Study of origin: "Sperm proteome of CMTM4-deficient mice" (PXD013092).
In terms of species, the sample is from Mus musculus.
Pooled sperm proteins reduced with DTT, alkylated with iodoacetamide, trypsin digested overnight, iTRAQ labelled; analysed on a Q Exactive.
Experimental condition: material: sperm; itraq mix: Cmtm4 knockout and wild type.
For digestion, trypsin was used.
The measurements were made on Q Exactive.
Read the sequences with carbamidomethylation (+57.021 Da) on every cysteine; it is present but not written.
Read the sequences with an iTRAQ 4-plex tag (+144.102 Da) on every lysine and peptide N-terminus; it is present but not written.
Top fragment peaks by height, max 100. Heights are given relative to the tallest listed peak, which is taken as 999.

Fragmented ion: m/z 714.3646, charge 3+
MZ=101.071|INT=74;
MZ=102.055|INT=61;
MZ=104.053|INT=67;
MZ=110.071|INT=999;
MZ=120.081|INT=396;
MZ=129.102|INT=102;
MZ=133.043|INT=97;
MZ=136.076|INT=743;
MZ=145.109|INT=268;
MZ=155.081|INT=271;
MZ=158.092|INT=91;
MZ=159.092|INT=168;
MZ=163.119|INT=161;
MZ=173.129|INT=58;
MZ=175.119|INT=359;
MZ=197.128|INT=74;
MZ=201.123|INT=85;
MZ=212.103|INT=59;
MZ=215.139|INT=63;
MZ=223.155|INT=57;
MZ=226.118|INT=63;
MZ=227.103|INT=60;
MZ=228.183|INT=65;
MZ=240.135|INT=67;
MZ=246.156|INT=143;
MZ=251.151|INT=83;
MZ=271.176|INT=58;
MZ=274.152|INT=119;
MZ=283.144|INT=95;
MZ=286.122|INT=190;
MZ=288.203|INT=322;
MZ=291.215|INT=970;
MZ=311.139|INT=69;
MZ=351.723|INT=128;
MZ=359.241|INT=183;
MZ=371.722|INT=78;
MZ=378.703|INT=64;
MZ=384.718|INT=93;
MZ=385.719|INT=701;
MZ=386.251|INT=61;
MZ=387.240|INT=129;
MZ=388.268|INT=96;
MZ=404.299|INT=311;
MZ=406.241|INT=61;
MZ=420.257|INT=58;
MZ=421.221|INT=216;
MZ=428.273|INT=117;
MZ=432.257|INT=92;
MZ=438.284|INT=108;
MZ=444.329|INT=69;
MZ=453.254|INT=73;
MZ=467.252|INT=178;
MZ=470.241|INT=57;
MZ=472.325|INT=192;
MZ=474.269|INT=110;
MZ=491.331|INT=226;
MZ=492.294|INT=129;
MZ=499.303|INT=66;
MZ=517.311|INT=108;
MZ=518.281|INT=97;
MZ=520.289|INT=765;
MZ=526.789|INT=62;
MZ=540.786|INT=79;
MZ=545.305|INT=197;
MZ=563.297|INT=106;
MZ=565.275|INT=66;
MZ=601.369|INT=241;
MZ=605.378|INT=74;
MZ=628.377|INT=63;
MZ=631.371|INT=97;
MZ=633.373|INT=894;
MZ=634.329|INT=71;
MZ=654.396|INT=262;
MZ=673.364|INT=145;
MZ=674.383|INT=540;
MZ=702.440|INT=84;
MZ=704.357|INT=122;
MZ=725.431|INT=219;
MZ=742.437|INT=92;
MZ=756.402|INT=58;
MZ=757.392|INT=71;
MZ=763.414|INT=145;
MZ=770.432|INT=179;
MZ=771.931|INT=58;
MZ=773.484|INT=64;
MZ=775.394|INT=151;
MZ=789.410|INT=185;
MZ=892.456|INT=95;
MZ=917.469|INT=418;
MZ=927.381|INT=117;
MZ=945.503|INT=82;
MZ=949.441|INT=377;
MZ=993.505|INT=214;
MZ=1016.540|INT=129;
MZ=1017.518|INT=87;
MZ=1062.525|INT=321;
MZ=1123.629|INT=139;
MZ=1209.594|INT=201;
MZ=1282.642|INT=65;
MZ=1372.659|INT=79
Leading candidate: ESLAQTSSSITESLMGISR
ID confidence: 90%
PTMs: only the fixed ones
Elemental formula: C85[13C]3H153N24[15N]O34S
Error: -3.9 ppm
Protein: Vesicle transport protein SEC20 (Bnip1, Q6QD59)
Taxon: Mus musculus
Neutral mass: 2140.072 Da
Order not shown by the fragments: S2-L3, T6-I10, S13-L14, G16-S18
Assignments: Imm-Q (101.071), Imm-E (102.055), Imm-M (104.053), intact tag (145.109), y1-NH3+ (158.092), y1+ (175.119), a1+ (246.156), b1+ (274.152), y4+ (432.257), b3+ (474.269), a4+ (517.311), b4+ (545.305), y5+ (563.297), b5+ (673.364), b6-H2O+ (756.402), b6-NH3+ (757.392), y7+ (763.414), y8+ (892.456), y9+ (993.505)